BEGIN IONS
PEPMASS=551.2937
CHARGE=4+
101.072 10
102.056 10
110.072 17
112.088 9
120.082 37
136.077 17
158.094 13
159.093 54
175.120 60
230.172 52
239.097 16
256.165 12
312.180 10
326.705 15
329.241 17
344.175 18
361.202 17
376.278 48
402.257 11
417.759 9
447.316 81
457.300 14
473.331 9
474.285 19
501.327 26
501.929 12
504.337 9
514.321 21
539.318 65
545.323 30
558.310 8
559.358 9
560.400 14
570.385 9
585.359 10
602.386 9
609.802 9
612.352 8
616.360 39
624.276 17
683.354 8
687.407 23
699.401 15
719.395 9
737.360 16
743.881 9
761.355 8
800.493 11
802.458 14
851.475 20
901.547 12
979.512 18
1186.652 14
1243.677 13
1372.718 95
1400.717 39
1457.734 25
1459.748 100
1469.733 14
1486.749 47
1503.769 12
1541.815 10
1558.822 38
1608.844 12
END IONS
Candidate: [+229.1629]-VQGANPGPLLGESVAAIWR and a potassium ion in place of a proton (+37.956 Da), position not fixed by the fragments
Conf.: probable, 90%
Protein: Bifunctional chorismate mutase/prephenate dehydratase (pheA, Q0KDI2)
Position in protein: 87-105
Protein's organism: Cupriavidus necator
Precursor neutral mass: 2201.146 Da
Fragment assignments:
101.07,immonium Q
112.09,immonium R-NH3
158.09,y1-NH3
159.09,immonium W
175.12,y1
230.17,intact tag
256.17,internal AAI
329.24,b1
344.18,y2-NH3
361.20,y2
457.30,b2
474.29,y3
514.32,b3
545.32,y4
585.36,b4
616.36,y5
699.40,b5
743.88,y14-NH3^2
802.46,y7
1372.72,a12
1400.72,b12
1469.73,b13-H2O
1486.75,y14-NH3
1503.77,y14

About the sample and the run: Source organism: Cupriavidus necator H16. Sample conditions: strain: H16; material: cells. Proteins were digested with trypsin. Acquired on Q Exactive. Where isotope peaks gave a fragment's charge, it was converted to its singly charged m/z.